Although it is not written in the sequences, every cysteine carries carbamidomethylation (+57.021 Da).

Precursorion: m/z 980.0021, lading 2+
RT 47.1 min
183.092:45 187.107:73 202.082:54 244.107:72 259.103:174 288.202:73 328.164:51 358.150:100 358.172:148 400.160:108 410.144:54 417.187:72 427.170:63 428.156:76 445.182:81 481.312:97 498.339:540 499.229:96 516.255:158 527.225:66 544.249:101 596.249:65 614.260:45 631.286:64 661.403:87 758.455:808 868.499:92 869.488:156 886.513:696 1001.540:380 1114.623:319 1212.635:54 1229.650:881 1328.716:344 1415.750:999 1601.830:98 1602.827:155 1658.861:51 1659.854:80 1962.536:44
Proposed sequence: VSNGWSVDLDQPYPLIR, probability 99%
Mods: none | Molecular formula: C89H135N23O27 | Monoisotopic mass: 1957.9898 Da | Mass error: -0.1 ppm | Explained intensity: 89% | Backbone bonds with an ion: 13 of 16 | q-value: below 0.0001 | Protein match: Putative motor protein (CTHT_0010980, G0S0R6) | Position in protein: 332-348 | Neutral mass: 1957.990 Da
Identified fragments: b2 at 187.11; internal SN at 202.08; internal GW at 244.11; internal SNG at 259.10; y2 at 288.20; internal NGW at 358.15; b4 at 358.17; internal SNGW at 445.18; y4-NH3 at 481.31; y4 at 498.34; a5 at 516.26; b5-NH3 at 527.23; b5 at 544.25; b6-NH3 at 614.26; b6 at 631.29; y5 at 661.40; y6 at 758.46; y7-NH3 at 869.49; y7 at 886.51; y8 at 1001.54; y9 at 1114.62; y10 at 1229.65; y11 at 1328.72; y12 at 1415.75; y13 at 1601.83; y13 isotope at 1602.83; y14 at 1658.86; y14 isotope at 1659.85

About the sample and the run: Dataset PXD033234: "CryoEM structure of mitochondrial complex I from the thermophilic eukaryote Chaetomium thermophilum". Sample: Thermochaetoides thermophila. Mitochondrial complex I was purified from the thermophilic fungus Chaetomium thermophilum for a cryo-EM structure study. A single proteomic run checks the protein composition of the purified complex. Purified complex I reduced with TCEP, alkylated with IAA, digested on S-Trap, C18 desalted; nanoLC on 50 cm C18 column, 45 min gradient, Orbitrap Fusion Lumos data-dependent HCD. Conditions of this sample: material: purified mitochondrial complex I. Digestion protease: trypsin. The mass spectrometer used was Orbitrap Fusion Lumos, with HCD as the fragmentation method.